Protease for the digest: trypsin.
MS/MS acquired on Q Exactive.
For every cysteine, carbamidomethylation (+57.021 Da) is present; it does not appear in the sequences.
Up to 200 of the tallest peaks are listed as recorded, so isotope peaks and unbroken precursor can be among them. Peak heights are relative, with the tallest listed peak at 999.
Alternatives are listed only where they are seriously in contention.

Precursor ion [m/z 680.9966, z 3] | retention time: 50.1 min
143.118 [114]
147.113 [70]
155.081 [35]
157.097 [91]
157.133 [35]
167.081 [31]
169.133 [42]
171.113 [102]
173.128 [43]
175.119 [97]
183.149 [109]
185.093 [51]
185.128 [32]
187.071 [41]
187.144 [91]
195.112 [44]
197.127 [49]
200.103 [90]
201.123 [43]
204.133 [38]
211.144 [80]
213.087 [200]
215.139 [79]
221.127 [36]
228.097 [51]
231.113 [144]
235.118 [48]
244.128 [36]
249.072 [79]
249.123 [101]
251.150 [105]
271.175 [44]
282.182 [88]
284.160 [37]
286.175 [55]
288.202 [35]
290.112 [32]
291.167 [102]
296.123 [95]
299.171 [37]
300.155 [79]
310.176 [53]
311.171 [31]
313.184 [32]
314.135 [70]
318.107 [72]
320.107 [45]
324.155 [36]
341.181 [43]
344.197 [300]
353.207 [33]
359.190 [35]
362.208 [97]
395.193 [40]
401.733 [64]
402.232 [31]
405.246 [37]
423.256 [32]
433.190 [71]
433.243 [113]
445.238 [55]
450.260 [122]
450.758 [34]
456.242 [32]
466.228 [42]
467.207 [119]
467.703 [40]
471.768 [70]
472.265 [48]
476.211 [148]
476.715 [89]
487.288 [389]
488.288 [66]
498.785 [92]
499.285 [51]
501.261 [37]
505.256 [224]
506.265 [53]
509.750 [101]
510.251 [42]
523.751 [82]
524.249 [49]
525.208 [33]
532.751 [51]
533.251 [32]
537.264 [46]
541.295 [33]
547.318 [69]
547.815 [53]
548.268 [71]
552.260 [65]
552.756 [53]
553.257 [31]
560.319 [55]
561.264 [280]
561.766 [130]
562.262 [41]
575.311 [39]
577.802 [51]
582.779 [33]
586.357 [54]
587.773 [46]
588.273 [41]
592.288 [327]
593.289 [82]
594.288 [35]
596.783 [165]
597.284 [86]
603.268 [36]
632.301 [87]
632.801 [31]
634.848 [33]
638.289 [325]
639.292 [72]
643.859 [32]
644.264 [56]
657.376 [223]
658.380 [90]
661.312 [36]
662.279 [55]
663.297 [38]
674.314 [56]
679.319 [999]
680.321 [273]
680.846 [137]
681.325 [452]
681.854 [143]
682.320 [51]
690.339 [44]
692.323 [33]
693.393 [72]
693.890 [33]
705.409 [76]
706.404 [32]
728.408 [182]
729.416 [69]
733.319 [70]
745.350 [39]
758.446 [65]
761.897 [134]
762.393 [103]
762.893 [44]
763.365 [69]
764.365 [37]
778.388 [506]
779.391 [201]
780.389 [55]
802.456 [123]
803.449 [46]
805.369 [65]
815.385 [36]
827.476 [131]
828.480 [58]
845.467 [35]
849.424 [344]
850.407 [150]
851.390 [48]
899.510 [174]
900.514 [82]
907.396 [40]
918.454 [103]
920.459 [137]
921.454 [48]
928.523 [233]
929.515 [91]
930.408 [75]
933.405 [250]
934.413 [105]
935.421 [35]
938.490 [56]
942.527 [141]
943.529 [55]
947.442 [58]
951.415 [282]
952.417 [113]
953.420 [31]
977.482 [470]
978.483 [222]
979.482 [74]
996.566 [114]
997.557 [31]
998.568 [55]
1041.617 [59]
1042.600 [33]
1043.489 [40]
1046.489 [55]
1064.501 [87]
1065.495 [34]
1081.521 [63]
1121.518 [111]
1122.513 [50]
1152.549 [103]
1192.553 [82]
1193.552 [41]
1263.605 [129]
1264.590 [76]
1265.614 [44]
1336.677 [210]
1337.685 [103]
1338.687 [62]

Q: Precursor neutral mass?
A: The value is 2039.968 Da, the product of (m/z − 1.00728) and 3.

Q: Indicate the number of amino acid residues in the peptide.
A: 20 residues.

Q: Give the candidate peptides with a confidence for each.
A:
#1 IHGSNEPDTIGAAVSSGCIR	99%

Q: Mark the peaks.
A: 143.12 (internal IG-CO), 171.11 (internal IG), 175.12 (y1), 185.09 (internal PD-CO), 187.14 (internal TI-CO), 197.13 (internal TI-H2O), 200.10 (internal GAA), 213.09 (internal PD), 215.14 (internal TI), 251.15 (b2), 271.18 (y2-NH3), 288.20 (y2), 296.12 (internal PDT-H2O), 299.17 (internal GAAV), 313.18 (internal IGAA), 314.14 (internal PDT), 467.21 (b9-H2O++), 476.21 (b9++), 476.72 (b9++ iso1), 505.26 (y4), 523.75 (b10-H2O++), 524.25 (b10-H2O++ iso1), 532.75 (b10++), 533.25 (b10++ iso1), 552.26 (b11-H2O++), 561.26 (b11++), 561.77 (b11++ iso1), 587.77 (b12-H2O++), 588.27 (b12-H2O++ iso1), 592.29 (y5), 593.29 (y5 iso1), 594.29 (y5 iso2), 596.78 (b12++), 597.28 (b12++ iso1), 632.30 (b13++), 632.80 (b13++ iso1), 638.29 (b6), 639.29 (b6 iso1), 661.31 (y6-H2O), 679.32 (y6), 680.32 (y6 iso1), 778.39 (y7), 779.39 (y7 iso1), 780.39 (y7 iso2), 815.39 (y16-NH3++), 849.42 (y8), 920.46 (y9), 921.45 (y9 iso1), 933.41 (b9-H2O), 934.41 (b9-H2O iso1), 935.42 (b9-H2O iso2), 951.42 (b9), 952.42 (b9 iso1), 953.42 (b9 iso2), 977.48 (y10), 978.48 (y10 iso1), 979.48 (y10 iso2), 1046.49 (b10-H2O), 1064.50 (b10), 1121.52 (b11), 1122.51 (b11 iso1), 1192.55 (b12), 1193.55 (b12 iso1), 1263.61 (b13)

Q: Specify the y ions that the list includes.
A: y1, y2, y4, y5, y6, y7, y8, y9 and y10.

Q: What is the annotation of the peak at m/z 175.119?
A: At m/z 175.119 the ion is y1, which denotes the last residue (R), charge 1+.

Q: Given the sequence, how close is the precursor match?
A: That is an error of -0.7 ppm, since the calculated m/z is 680.9971.